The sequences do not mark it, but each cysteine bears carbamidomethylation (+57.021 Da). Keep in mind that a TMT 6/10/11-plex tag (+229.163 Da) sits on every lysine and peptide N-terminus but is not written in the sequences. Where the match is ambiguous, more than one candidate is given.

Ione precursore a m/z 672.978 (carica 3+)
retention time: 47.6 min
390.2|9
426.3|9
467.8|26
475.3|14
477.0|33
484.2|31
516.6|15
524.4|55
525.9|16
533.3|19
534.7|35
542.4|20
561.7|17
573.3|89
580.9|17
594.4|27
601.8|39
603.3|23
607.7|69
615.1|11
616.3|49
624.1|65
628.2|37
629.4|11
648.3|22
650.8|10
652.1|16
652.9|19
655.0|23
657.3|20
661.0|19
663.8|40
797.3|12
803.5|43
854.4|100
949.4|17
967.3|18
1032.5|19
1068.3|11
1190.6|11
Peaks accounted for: 854.4 [y7], 573.3 [b9-18^2], 616.3 [y5], 601.8 [b10-18^2], 534.7 [y9^2], 477.0 [b8-98^2], 484.2 [y8^2], 542.4 [y10-98^2], 1032.5 [b8-18], 533.3 [b9-98^2], 967.3 [y8], 561.7 [b10-98^2], 949.4 [b7], 525.9 [b8^2 or y9-18^2], 475.3 [b3], 797.3 [y6], 1068.3 [y9], 390.2 [y3]
Top hit: ASSPS(ph)PLTIGT(ph)PESQR
Reliability: 75%
Next best: ASS(ph)PSPLTIGT(ph)PESQR (20%)
Taxon: Homo sapiens

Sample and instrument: The sample was taken from Homo sapiens. Experimental condition: strain: HEK293T; material: cells; extract: phosphopeptide enrichment (Fe-NTA); fraction: 3. Protease used: trypsin. Fragmentation by CID; spectra measured on Orbitrap Fusion Lumos. Fragment m/z values are accurate only to about 0.5.